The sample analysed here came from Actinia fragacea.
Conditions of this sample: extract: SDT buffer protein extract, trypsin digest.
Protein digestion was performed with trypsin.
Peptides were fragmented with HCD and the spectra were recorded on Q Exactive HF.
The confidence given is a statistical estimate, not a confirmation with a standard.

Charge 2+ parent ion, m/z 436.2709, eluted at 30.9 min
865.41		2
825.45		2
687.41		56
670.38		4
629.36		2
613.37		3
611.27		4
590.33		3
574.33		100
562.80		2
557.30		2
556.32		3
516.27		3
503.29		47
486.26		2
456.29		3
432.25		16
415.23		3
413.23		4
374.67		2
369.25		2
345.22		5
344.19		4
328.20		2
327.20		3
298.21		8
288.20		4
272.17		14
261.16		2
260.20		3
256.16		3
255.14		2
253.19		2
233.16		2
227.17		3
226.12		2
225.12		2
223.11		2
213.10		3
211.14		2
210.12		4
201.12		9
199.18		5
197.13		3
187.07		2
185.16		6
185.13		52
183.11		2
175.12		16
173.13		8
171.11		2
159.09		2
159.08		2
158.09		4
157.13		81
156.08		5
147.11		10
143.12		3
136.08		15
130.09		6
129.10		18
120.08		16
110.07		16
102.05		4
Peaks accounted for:
143.12 → int GL-CO
157.13 → a2
158.09 → y1-NH3
159.08 → int AS
171.11 → int GL
175.12 → y1
185.13 → b2
199.18 → int LI-CO
227.17 → int LI
256.16 → int IAA
288.20 → y2
298.21 → b3
328.20 → y3-NH3
345.22 → y3
369.25 → b4
415.23 → y4-NH3
432.25 → y4
486.26 → y5-NH3
503.29 → y5
556.32 → y6-H2O
557.30 → y6-NH3
574.33 → y6
670.38 → y7-NH3
687.41 → y7
ID: ALIAASGLR [99%]
Modified residues: none
Cleavages seen: 7 of 8
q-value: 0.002
Measured neutral mass: 870.527 Da
Order not fixed by the main ion series: A1-L2